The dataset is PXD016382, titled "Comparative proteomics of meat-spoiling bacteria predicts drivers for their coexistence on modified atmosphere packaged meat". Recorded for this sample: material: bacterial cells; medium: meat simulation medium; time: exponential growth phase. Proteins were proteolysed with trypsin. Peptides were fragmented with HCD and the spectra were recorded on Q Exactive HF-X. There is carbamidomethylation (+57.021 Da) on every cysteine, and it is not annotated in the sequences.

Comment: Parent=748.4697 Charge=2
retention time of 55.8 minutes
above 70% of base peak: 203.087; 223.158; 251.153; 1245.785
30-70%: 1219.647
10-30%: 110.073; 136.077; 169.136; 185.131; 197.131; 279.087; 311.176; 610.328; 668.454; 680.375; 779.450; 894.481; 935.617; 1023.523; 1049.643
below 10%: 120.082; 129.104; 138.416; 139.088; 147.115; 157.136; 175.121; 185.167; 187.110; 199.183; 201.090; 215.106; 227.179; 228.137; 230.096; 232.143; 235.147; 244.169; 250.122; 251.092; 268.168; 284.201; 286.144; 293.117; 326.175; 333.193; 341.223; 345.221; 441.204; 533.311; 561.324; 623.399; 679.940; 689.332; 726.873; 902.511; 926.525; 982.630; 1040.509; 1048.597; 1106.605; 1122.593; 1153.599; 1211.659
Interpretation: HLPVNPGIPLLIGR
Posterior probability: 0.99
Modifications: none
Elemental formula: C70H118N20O16
Mass error: +14.3 ppm
Explained intensity: 39%
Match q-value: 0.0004
Residues whose order the peaks leave open: P3-N5, P6-I8, P9-I12
Peak assignments:
110.073	Imm-H
175.121	y1
223.158	a2
232.143	y2
251.153	b2
268.168	internal PGI
284.201	internal LIG
311.176	internal PVN
561.324	b5
623.399	y12++
668.454	y6
679.940	y13++
935.617	y9
1245.785	y12